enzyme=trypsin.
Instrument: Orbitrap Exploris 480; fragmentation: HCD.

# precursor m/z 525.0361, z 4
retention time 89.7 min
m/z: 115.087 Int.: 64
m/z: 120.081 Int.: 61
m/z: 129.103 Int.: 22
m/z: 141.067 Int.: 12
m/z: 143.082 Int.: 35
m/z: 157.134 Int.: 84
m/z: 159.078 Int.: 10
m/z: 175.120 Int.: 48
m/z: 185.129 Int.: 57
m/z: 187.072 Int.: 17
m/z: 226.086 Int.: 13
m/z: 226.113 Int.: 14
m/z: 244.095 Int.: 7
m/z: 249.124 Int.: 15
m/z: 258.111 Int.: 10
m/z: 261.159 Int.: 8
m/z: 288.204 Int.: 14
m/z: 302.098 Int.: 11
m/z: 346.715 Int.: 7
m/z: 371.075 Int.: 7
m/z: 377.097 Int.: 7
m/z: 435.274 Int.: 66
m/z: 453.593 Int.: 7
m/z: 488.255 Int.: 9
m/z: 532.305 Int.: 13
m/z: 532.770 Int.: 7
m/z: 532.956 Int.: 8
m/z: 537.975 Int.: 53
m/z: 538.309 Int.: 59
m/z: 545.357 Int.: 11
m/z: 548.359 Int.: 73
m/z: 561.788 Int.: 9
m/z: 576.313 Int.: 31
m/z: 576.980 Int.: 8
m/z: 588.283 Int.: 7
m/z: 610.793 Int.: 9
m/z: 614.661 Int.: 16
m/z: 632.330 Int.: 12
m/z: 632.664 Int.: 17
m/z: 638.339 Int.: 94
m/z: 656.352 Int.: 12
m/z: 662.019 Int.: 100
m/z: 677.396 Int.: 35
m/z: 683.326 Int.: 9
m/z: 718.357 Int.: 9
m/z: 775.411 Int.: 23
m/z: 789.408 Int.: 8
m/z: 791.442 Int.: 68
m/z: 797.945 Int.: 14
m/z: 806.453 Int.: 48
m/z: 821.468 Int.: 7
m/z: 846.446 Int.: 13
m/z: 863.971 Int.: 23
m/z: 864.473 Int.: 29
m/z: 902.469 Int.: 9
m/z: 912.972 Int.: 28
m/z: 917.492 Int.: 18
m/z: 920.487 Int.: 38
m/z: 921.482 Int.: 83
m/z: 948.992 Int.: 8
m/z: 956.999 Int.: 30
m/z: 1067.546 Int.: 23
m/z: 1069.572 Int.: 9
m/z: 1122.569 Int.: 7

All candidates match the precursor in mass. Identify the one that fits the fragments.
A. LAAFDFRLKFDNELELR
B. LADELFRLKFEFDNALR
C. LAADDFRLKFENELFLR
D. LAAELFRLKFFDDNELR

Best fit: C
Matched b and y ions per candidate: 8 for A, 6 for B, 19 for C and 8 for D.

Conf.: 99%
Ion assignments: 115.087 (int. AA-28); 120.081 (immonium F); 143.082 (int. AA); 157.134 (a2); 159.078 (int. AD-28); 175.120 (y1); 185.129 (b2); 187.072 (int. AD); 244.095 (int. EN); 258.111 (int. AAD); 261.159 (int. LF); 288.204 (y2); 302.098 (int. ADD); 435.274 (y3); 537.975 (y12^3+); 538.309 (y12^3+ isotope); 545.357 (int. FRLK); 548.359 (y4); 576.313 (y13^3+); 614.661 (y14^3+); 638.339 (y15^3+); 662.019 (y16^3+); 677.396 (y5); 791.442 (y6); 797.945 (y12-17^2+); 806.453 (y12^2+); 863.971 (y13^2+); 864.473 (y13^2+ isotope); 902.469 (b8); 912.972 (y14-17^2+); 920.487 (y7); 921.482 (y14^2+); 956.999 (y15^2+); 1067.546 (y8)